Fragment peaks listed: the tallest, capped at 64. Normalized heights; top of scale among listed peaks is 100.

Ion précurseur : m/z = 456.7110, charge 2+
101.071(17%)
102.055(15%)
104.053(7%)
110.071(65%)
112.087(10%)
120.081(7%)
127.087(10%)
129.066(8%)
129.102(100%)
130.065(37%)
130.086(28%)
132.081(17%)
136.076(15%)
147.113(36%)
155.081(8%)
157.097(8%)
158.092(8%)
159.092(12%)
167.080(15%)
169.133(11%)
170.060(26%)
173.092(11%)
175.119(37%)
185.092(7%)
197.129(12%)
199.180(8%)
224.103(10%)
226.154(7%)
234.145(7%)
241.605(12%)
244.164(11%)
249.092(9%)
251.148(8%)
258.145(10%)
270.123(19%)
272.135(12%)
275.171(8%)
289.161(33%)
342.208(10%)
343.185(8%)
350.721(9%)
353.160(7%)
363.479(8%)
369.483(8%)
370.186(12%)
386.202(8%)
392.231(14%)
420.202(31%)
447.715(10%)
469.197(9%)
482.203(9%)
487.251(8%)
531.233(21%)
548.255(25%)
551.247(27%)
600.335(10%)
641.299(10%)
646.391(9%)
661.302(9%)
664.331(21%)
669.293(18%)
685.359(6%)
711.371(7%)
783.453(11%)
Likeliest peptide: M(+15.99)TIM(+15.99)EQK
Confidence: 98%
Modified residues: oxidation on M1 and oxidation on M4
Calculated mass: 911.4092 Da
Precursor mass error: -2.0 ppm
Backbone bonds with an ion: 4 of 6
Protein's organism: Mus musculus
Order not fixed by the main ion series: M1-T2, M4-E5
Peak identities: {"Q immonium": 101.07, "E immonium": 102.06, "M immonium": 104.05, "y1-H2O": 129.10, "y1-NH3": 130.09, "y1": 147.11, "b2-CH4SO": 185.09, "b2": 249.09, "y2-NH3": 258.15, "y2": 275.17, "y3-H2O": 386.20, "y4-CH4SO": 487.25, "y4": 551.25, "y5-CH4SO": 600.34, "y5": 664.33}

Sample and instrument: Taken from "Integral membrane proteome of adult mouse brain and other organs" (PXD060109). Taxon: Mus musculus. Experimental condition: genotype: wild type; material: lung; extract: integral membrane fraction (carbonate-extracted); time: adult. Peptides were produced with trypsin as the protease.